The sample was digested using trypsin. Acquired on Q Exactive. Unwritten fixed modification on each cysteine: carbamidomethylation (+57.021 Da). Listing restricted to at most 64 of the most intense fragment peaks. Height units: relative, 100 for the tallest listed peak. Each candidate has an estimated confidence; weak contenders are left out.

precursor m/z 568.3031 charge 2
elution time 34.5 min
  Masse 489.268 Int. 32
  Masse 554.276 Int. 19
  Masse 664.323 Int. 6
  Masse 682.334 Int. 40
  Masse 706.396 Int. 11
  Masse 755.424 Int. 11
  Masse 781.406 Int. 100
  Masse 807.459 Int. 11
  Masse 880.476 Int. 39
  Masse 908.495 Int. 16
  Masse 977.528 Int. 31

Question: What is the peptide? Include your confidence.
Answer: ASPVVQFMTR [0.99]

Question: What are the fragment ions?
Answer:
- 489.268: y8(2+)
- 554.276: y4
- 664.323: y5-18
- 682.334: y5
- 781.406: y6
- 880.476: y7
- 977.528: y8